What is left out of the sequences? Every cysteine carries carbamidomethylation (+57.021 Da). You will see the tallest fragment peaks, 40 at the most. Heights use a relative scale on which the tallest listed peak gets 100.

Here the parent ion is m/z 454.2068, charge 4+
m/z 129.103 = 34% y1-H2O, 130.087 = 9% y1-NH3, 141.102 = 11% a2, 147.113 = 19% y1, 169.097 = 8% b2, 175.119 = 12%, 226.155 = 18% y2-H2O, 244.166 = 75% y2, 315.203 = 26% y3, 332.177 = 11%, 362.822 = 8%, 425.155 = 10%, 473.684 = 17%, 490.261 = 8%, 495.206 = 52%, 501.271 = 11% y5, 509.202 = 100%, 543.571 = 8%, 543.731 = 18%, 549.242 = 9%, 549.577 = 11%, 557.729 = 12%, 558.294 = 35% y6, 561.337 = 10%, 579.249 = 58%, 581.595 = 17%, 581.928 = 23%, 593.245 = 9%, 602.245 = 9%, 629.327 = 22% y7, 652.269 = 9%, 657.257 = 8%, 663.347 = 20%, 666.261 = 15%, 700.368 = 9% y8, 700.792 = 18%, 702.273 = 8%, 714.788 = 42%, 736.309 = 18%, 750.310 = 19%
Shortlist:
1) APEQEQAAPGPAAGGEAPK, carrying a calcium ion in place of two protons (+37.947 Da) at an undetermined site, about even, 40%
2) anything else, about even, 60%
Precursor neutral mass: 1812.798 Da

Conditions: The sample analysed here came from Homo sapiens. Experimental condition: material: lens fiber cells; extract: urea-insoluble fraction. enzyme=trypsin. Mass spectrometer Q Exactive, fragmentation HCD.